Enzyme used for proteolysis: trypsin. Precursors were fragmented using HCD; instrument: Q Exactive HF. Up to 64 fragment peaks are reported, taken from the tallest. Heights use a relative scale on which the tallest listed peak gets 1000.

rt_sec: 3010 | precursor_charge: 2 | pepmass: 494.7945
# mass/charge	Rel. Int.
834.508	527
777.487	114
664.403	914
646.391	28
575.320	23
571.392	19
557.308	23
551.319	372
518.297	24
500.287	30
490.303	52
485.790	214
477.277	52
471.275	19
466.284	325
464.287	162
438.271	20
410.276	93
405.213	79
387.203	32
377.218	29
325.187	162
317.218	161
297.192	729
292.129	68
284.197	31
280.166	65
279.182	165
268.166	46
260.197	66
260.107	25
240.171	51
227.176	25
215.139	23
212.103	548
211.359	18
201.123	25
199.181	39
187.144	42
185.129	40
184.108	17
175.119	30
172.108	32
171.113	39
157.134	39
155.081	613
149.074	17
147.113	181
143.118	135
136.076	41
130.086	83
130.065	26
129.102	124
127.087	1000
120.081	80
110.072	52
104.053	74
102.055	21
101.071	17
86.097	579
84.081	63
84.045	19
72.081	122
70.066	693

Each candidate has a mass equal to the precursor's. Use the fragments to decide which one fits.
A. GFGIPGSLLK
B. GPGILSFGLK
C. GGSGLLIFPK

Which one? B, GPGILSFGLK. Matched fragment ions of the b and y series: 3 for A, 13 for B and 2 for C.

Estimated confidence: secure, 99%
Matched peaks: a2 = 127.087, y6 = 664.403, a4 = 297.192, P immonium = 70.066, b2 = 155.081, L/I immonium = 86.097, b3 = 212.103, y8 = 834.508, y5 = 551.319, y9²⁺ = 466.284, precursor-H2O²⁺ = 485.790, y1 = 147.113, b4 = 325.187, y4 = 464.287, y3 = 317.218, internal GI-CO = 143.118, y1-H2O = 129.102, y7 = 777.487, a5 = 410.276, y1-NH3 = 130.086, F immonium = 120.081, internal LSFG = 405.213, internal SFG = 292.129, y2 = 260.197, K-NH3 immonium = 84.081, internal PGI = 268.166, internal GI = 171.113, internal IL-CO = 199.181, internal GIL = 284.197, y6-H2O = 646.391, internal LS = 201.123, internal IL = 227.176, b5 = 438.271, a3 = 184.108